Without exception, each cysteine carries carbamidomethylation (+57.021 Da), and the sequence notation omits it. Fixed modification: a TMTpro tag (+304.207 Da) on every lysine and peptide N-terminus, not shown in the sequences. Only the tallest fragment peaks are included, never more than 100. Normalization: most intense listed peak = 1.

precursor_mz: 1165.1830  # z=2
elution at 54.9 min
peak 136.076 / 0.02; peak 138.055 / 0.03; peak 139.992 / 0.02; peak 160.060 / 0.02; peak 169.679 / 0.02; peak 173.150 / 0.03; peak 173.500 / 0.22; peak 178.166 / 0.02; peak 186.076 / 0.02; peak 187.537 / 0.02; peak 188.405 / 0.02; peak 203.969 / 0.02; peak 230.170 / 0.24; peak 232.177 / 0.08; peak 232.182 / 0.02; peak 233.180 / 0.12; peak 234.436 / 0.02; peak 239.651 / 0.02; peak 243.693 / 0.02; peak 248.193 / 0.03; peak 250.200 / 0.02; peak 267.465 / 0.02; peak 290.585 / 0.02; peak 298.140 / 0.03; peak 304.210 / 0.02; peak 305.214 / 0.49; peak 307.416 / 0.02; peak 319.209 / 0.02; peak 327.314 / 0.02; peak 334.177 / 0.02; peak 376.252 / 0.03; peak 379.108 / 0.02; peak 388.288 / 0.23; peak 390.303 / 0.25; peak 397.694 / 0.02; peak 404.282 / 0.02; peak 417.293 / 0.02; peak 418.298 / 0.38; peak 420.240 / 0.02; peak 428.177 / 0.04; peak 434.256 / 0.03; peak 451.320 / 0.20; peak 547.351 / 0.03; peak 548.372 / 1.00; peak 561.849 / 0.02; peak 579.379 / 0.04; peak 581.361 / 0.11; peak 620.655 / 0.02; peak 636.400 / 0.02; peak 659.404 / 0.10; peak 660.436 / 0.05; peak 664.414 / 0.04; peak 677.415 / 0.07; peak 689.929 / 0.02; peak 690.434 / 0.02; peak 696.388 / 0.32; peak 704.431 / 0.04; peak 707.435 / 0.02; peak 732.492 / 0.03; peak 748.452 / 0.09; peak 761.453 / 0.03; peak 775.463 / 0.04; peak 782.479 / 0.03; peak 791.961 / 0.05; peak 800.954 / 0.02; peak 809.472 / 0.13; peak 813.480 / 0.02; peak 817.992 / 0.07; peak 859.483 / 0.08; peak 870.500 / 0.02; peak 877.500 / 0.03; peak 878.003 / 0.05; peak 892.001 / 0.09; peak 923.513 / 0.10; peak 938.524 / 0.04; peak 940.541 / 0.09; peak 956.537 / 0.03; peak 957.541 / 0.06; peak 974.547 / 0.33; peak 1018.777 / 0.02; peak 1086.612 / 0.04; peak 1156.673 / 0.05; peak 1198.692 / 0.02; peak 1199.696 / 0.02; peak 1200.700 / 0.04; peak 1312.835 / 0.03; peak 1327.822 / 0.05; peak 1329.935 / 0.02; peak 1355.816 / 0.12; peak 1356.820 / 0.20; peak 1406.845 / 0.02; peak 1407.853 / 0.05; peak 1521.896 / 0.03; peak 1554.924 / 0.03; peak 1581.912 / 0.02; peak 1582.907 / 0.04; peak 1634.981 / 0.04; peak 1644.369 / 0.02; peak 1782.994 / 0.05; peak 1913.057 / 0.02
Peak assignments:
m/z 451.320: y1 +K
m/z 548.372: y2 +P
m/z 677.415: y3 +E
m/z 748.452: y4 +A
m/z 877.500: y5 +E
m/z 974.547: y6 +P
m/z 1406.845: y7 +K
m/z 956.537: y11²⁺
m/z 418.298: b1 +I
m/z 581.361: b2 +Y
m/z 696.388: b3 +D
m/z 809.472: b4 +L
m/z 923.513: b5 +N
m/z 1355.816: b6 +K
m/z 1581.912: b8 +PE
m/z 659.404: y3-H2O
m/z 859.483: y5-H2O
m/z 390.303: a1
m/z 1327.822: a6
m/z 1156.673: precursor-NH3²⁺
m/z 298.140: internal-PEA
m/z 547.351: internal-NK
m/z 660.436: internal-LNK
m/z 775.463: internal-DLNK
m/z 136.076: imm Y
m/z 305.214: cleaved tag
m/z 1356.820: b6 13C
m/z 1582.907: b8 13C
Sequence: IYDLNKPEAEPK - 99%
PTMs: only the fixed ones | Calculated monoisotopic mass: 2328.3511 Da | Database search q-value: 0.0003 | Protein's organism: Rattus norvegicus | Observed mass: 2328.351 Da | Stretches of unproven order: none

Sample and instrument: organism=Rattus norvegicus. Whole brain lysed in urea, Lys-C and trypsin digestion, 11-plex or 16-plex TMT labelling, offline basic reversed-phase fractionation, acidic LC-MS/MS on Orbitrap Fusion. The digesting enzyme was trypsin. The mass spectrometer used was Orbitrap Fusion, with HCD as the fragmentation method.